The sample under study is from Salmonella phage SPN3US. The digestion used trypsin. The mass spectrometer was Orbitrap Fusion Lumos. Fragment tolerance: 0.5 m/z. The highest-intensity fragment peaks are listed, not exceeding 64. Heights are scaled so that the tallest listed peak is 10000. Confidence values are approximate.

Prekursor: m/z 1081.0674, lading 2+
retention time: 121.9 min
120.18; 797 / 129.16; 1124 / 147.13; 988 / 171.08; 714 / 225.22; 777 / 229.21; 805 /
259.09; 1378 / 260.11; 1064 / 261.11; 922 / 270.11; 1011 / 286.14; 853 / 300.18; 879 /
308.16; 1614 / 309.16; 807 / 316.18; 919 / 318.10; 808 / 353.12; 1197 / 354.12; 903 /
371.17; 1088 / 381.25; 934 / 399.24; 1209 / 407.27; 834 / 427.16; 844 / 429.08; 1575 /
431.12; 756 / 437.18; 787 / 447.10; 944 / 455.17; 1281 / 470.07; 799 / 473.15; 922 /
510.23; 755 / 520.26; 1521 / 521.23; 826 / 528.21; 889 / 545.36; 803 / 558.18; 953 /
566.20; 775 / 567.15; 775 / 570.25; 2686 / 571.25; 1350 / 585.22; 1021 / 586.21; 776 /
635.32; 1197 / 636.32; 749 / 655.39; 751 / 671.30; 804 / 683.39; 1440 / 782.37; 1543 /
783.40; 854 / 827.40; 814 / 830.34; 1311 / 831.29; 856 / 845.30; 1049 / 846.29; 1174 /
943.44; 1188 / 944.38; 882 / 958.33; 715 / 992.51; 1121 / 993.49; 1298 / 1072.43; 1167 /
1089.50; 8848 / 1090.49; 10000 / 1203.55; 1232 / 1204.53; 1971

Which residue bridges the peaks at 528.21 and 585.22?
The two peaks differ by 57.01; this matches glycine (G), residue mass 57.02.

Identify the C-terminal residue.
Lysine, symbol K.

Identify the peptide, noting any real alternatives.
LGVEEGMELNPPIFDLFLK
Match probability: 99%

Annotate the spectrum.
147.13	y1
260.11	y2
407.27	y3
520.26	y4
635.32	y5
782.37	y6
992.51	y8
1089.50	y9
545.36	y9++
1203.55	y10
171.08	b2
270.11	b3
399.24	b4
528.21	b5
585.22	b6
845.30	b8
958.33	b9
1072.43	b10
381.25	b4-H2O
510.23	b5-H2O
567.15	b6-H2O
371.17	a4
120.18	imm(F)
783.40	y6 M+1

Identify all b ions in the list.
b2, b3, b4, b5, b6, b8, b9 and b10.

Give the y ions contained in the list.
y1, y2, y3, y4, y5, y6, y8, y9 and y10.